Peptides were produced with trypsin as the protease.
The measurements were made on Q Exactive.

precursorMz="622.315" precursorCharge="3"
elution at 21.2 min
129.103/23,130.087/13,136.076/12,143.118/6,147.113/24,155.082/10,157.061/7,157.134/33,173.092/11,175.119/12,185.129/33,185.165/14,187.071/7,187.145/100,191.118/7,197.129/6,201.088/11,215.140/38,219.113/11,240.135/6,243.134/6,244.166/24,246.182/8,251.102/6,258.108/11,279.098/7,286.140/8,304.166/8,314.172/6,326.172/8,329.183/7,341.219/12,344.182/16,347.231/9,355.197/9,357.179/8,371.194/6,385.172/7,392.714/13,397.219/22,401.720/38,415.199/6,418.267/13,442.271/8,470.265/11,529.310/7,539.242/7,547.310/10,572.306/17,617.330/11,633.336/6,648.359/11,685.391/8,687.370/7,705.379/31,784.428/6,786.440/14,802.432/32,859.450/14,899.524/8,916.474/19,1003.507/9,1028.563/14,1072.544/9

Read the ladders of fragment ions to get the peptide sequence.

The 3+ precursor at m/z 622.315 corresponds to a neutral mass of 1863.923 Da.

y fragments, read from the C-terminus, starting with one water and one proton (19.018):
y1 147.113: +128.095 = K
y2 246.182: +99.069 = V
y3 347.231: +101.049 = T
y4 418.267: +71.036 = A
y5 547.310: +129.043 = E
y6 648.359: +101.049 = T
y7 705.379: +57.020 = G
y8 802.432: +97.053 = P
y9 859.450: +57.018 = G
y10 916.474: +57.024 = G
y11 1003.507: +87.033 = S
Mass difference, last y ion to MH+: 861.42 = a gap, left open

We read the b series from the N-terminus, starting from a proton (1.007):
b2 185.129: +184.122 = a gap consistent with A + L/I
b3 314.172: +129.043 = E
b4 371.194: +57.022 = G
b5 470.265: +99.071 = V
b6 617.330: +147.065 = F

b 617.330 plus y 1003.507 differs from the neutral mass plus two protons by 245.10 = a gap consistent with M + N

The steps fix [184.122]EGVF[245.10]SGGPGTEATVK, where a mass stands for residues that they leave open.

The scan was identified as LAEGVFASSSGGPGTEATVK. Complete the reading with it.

Gap 184.122 -> LA (184.121)
Gap 245.10 -> ASS (245.101)
Calculated mass 1863.921 Da; observed 1863.923 Da.

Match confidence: confident
Marked peaks: 129.10 [y1-H2O]; 130.09 [y1-NH3]; 147.11 [y1]; 155.08 [int GP]; 157.13 [a2]; 173.09 [int AT]; 185.13 [b2]; 187.07 [int EG]; 191.12 [int FA-CO]; 201.09 [int AE]; 219.11 [int FA]; 246.18 [y2]; 258.11 [int AEG]; 286.14 [int EGV]; 304.17 [int GVF]; 314.17 [b3]; 347.23 [y3]; 357.18 [int AEGV]; 371.19 [b4]; 385.17 [int PGTE]; 392.71 [y8-H2O++]; 401.72 [y8++]; 418.27 [y4]; 470.27 [b5]; 547.31 [y5]; 617.33 [b6]; 648.36 [y6]; 687.37 [y7-H2O]; 705.38 [y7]; 784.43 [y8-H2O]; 802.43 [y8]; 859.45 [y9]; 916.47 [y10]; 1003.51 [y11]